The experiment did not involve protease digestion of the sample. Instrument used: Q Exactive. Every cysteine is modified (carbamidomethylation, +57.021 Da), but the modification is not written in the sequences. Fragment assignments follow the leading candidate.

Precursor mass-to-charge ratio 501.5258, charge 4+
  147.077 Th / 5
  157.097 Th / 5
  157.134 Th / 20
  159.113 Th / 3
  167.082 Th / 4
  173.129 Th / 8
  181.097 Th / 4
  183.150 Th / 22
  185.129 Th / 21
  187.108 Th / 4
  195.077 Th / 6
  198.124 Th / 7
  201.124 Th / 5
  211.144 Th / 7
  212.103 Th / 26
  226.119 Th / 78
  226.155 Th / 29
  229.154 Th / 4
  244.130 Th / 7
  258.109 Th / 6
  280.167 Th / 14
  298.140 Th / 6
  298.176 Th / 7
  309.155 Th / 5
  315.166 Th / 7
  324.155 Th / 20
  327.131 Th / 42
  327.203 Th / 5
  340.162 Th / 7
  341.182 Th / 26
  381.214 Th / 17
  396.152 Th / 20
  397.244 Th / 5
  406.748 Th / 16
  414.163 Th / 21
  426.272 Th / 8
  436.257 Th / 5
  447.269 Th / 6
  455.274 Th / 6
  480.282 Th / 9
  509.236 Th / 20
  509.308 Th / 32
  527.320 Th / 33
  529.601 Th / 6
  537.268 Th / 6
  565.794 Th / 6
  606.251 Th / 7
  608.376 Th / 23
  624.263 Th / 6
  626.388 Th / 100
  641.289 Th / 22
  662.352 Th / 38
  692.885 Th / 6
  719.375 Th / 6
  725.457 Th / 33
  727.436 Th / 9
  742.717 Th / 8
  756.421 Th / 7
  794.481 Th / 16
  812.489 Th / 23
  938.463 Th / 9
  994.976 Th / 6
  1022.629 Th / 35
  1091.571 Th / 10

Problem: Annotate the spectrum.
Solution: 244.13 (y2), 341.18 (y3), 226.16 (b2), 327.20 (b3), 426.27 (b4), 527.32 (b5), 626.39 (b6), 725.46 (b7), 812.49 (b8), 406.75 (b8^2+), 455.27 (b9^2+), 1022.63 (b10), 226.12 (y2-H2O), 324.16 (y3-NH3), 509.31 (b5-H2O), 608.38 (b6-H2O), 794.48 (b8-H2O), 159.11 (VS-CO internal), 173.13 (TV-CO internal), 183.15 (PL-CO internal), 187.11 (VS internal), 201.12 (TV internal), 211.14 (PL internal), 212.10 (PN internal), 280.17 (PTV-H2O internal), 298.18 (PTV internal), 315.17 (SIN internal), 327.13 (PND internal), 340.16 (NPQ internal), 397.24 (VSPL internal), 414.16 (PNDS internal), 537.27 (PLPND internal), 641.29 (PNDSIN internal)

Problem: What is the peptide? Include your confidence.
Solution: KPTVTVVSPLPNDSINPQP
Confidence: very strong, 99%

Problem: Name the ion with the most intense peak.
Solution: The peak at m/z 626.388 comes from b6, that is, the first 6 residues (KPTVTV), charge 1+.

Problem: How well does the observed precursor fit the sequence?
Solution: The mass error is +0.3 ppm, as the calculated m/z is 501.5257.

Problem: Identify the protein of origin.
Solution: Protein EVI2B (Evi2b, Q8VD58, Mus musculus), residues 354 to 372.

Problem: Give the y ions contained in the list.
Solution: y2 and y3.